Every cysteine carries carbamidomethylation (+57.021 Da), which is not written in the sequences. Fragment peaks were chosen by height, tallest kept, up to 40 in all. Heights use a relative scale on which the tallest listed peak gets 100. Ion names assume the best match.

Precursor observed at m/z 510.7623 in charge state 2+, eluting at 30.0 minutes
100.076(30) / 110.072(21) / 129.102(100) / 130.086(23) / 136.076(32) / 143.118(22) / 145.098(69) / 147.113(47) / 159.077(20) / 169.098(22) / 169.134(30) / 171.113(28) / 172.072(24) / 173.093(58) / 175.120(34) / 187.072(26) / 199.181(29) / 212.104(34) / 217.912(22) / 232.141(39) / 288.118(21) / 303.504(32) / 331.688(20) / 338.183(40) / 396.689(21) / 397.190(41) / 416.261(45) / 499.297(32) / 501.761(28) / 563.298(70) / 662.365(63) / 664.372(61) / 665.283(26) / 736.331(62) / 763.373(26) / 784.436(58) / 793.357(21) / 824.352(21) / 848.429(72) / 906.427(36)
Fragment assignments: 175.12 (y1 +R), 232.14 (y2 +G), 416.26 (y4 +AI), 563.30 (y5 +M(ox)), 662.37 (y6 +V), 331.69 (y6++), 848.43 (y8 +GE), 173.09 (b2 +AT), 499.30 (y5-CH4SO), 784.44 (y8-CH4SO), 212.10 (b3-H2O), 145.10 (a2), 501.76 (precursor-H2O++), 288.12 (internal TGE)
Possible sequences:
- ATGEVM(ox)AIGR, 99%
Formula: C41H73N13O15S | Calculated mass: 1019.5070 Da | Error: +3.0 ppm | Share of listed intensity explained: 43% | Bonds covered: 6 of 9 | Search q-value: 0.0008 | Neutral mass: 1019.510 Da | Residues the ladder does not order: A1-T2, G3-E4, A7-I8

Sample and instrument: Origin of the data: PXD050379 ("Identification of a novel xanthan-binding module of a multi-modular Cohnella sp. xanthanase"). Derived from Cohnella sp. Sample details: strain: 56 VKM B-36720; genome: JAZDQE000000000; material: culture supernatant (secretome); extract: in-gel tryptic digest. Digest: trypsin. Instrument = Q Exactive HF; fragmentation = HCD.